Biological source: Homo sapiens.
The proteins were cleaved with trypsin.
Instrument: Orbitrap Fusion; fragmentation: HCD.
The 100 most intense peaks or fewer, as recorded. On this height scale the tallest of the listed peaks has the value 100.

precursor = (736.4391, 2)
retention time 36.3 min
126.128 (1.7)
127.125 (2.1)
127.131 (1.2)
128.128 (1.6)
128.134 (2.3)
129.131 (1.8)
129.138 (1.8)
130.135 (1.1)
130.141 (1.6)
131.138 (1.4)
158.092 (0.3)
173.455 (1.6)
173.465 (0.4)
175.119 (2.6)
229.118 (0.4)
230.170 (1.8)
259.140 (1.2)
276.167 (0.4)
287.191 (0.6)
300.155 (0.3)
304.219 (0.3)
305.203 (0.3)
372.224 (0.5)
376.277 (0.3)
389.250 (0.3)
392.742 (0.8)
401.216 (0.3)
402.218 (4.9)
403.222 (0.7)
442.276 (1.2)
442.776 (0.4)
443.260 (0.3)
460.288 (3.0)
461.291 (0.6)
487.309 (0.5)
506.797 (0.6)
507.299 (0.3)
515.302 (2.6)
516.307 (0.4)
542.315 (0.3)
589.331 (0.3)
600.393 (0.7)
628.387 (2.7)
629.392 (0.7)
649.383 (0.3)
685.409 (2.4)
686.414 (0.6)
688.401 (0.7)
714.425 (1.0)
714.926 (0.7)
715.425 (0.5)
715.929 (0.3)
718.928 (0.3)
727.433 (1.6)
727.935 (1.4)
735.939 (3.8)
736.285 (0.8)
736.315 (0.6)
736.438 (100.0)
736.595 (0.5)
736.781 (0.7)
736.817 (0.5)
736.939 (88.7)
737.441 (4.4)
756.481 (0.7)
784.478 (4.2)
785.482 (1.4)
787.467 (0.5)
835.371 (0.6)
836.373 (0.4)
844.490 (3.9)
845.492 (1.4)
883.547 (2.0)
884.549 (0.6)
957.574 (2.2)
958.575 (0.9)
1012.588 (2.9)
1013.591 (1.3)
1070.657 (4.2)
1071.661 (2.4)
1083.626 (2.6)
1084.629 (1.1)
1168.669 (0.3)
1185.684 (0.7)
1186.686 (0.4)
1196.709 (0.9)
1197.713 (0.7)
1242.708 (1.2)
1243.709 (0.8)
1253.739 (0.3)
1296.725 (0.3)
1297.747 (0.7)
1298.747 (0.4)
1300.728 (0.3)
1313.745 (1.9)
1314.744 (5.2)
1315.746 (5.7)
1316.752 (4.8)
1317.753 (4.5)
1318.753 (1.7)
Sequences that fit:
#1 [TMT6plex]-GDLIGVVEALTR (prob. 99%)
Chemical formula: C62[13C]4H115N16[15N]O20; Matched intensity: 58%; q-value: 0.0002; Source protein: Patatin-like phospholipase domain-containing protein 6 (PNPLA6, Q8IY17); Residues: 694-705; Species: Homo sapiens; Neutral mass: 1470.864 Da; Order taken from the database: none
Ion assignments: 736.438 [prec(2+)], 402.218 [b2], 1070.657 [y10], 784.478 [b6], 844.490 [y8], 460.288 [y4], 1012.588 [b8], 628.387 [b4], 175.119 [y1], 515.302 [b3], 1083.626 [b9], 685.409 [b5], 1071.661 [y10+i], 128.134 [tag reporter], 957.574 [y9], 127.125 [tag reporter], 883.547 [b7], 129.138 [tag reporter], 129.131 [tag reporter], 230.170 [intact tag], 126.128 [tag reporter], 128.128 [tag reporter], 130.141 [tag reporter], 727.433 [prec-H2O(2+)], 131.138 [tag reporter], 785.482 [b6+i], 727.935 [prec-H2O(2+)+i], 845.492 [y8+i], 1013.591 [b8+i], 259.140 [y2-NH3], 442.276 [y4-H2O], 127.131 [tag reporter], 1084.629 [b9+i], 130.135 [tag reporter], 1196.709 [b10], 958.575 [y9+i], 688.401 [y6], 1197.713 [b10+i], 1297.747 [b11], 1185.684 [y11], 756.481 [a6], 403.222 [b2+i], 600.393 [a4], 629.392 [b4+i], 461.291 [y4+i], 287.191 [b1], 884.549 [b7+i], 686.414 [b5+i], 787.467 [y7], 372.224 [y3-NH3], 487.309 [a3], 229.118 [int. DL], 276.167 [y2], 516.307 [b3+i], 1186.686 [y11+i], 1298.747 [b11+i], 443.260 [y4-NH3], 300.155 [int. VEA], 589.331 [y5], 158.092 [y1-NH3], 389.250 [y3], 1168.669 [y11-NH3]